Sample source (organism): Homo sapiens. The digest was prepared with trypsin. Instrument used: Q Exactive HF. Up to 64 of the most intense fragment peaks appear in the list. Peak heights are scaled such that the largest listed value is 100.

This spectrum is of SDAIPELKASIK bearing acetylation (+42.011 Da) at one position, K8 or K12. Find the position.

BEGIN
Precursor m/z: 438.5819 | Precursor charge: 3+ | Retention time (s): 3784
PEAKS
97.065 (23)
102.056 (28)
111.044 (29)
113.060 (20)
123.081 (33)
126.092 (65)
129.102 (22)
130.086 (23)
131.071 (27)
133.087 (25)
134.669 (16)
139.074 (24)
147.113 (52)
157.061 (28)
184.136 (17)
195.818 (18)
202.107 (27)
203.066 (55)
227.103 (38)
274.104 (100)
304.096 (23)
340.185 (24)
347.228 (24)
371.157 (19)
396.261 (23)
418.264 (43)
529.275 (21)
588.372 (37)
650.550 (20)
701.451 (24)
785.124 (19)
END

Evidence: y1 at 147.113, y3 at 347.228 and y4 at 418.264. Fits K8. Does not fit K12. It is on K8, making the peptide SDAIPELK[Acetyl]ASIK.

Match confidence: confident, 99%
Marked peaks:
102.06	immonium E
126.09	immonium K(ac)-NH3
129.10	y1-H2O
130.09	y1-NH3
147.11	y1
203.07	b2
274.10	b3
340.19	internal-IPE
347.23	y3
418.26	y4
588.37	y5
701.45	y6